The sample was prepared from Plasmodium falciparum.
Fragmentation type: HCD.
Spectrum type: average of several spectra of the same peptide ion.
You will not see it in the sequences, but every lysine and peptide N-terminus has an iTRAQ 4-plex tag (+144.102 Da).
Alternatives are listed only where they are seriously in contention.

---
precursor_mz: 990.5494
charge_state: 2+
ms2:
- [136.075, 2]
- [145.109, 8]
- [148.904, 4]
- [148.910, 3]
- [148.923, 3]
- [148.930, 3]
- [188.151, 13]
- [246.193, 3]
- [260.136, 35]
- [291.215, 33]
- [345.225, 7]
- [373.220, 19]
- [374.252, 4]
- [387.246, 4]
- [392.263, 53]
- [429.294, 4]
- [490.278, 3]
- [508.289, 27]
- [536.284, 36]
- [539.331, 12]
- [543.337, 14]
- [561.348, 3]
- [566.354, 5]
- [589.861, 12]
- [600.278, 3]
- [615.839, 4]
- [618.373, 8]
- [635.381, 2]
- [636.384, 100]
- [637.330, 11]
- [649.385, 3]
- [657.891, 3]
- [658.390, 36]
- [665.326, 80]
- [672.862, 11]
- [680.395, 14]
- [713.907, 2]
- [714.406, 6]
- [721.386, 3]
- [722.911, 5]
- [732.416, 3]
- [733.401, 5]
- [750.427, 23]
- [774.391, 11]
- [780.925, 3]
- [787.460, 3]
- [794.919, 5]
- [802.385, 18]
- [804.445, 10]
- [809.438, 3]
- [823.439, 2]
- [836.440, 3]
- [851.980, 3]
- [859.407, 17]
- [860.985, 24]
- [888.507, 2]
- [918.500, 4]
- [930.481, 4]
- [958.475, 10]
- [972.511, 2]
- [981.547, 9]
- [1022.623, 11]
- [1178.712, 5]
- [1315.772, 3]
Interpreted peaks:
291.215 y1
392.263 y2
539.331 y3
636.384 y4
750.427 y5
1022.623 y6
561.348 y7^2+
1178.712 y8
589.861 y8^2+
1315.772 y9
658.390 y9^2+
722.911 y10^2+
804.445 y11^2+
860.985 y12^2+
260.136 b1
373.220 b2
536.284 b3
665.326 b4
802.385 b5
859.407 b6
958.475 b7
615.839 b8^2+
672.862 b9^2+
721.386 b10^2+
794.919 b11^2+
374.252 y2-H2O
618.373 y4-H2O
732.416 y5-H2O
733.401 y5-NH3
649.385 y9-H2O^2+
713.907 y10-H2O^2+
851.980 y12-H2O^2+
836.440 b12-H2O^2+
345.225 a2
508.289 a3
637.330 a4
774.391 a5
930.481 a7
981.547 parent-H2O^2+
387.246 int. KN
429.294 int. GVK
543.337 int. GVKN
566.354 int. HGVK
136.075 immonium Y
145.109 whole tag
Proposed peptide: DIYEHGVKNPFTK [0.99]
PTMs: only the fixed ones
Chemical formula: C83[13C]9H142N21[15N]3O24
Matched intensity: 90%
Residues the ladder does not order: none